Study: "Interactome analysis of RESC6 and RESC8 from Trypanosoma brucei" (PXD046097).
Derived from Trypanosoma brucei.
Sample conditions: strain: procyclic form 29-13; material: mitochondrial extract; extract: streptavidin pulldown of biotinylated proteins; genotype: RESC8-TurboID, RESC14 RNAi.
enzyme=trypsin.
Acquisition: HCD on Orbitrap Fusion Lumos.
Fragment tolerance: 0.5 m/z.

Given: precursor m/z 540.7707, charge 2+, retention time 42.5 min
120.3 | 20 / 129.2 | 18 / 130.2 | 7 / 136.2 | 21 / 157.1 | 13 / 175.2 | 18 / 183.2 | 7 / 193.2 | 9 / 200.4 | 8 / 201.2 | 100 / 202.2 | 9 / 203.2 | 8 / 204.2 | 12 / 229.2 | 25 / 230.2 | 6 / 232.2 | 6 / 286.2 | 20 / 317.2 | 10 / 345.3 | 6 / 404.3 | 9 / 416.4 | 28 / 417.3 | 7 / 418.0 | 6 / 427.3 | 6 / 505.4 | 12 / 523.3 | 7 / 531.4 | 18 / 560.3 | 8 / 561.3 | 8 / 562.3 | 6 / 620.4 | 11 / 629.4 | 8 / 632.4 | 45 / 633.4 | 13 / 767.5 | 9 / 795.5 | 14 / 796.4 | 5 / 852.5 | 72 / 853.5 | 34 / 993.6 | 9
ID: DLGYTDALGR, 99%
Mods: none
Chemical formula: C46H73N13O17
Monoisotopic mass: 1079.5247 Da
Error: +2.0 ppm
Share of listed intensity explained: 68%
Cleavages seen: 8 of 9
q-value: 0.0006
Organism: Trypanosoma brucei
Assigned peaks: 175.2 is y1 +R, 232.2 is y2 +G, 345.3 is y3 +L, 416.4 is y4 +A, 531.4 is y5 +D, 632.4 is y6 +T, 795.5 is y7 +Y, 852.5 is y8 +G, 229.2 is b2 +DL, 286.2 is b3 +G, 157.1 is y1-H2O, 418.0 is y8-H2O(2+), 201.2 is a2, 136.2 is imm. Y, 417.3 is y4 13C, 633.4 is y6 13C, 796.4 is y7 13C, 853.5 is y8 13C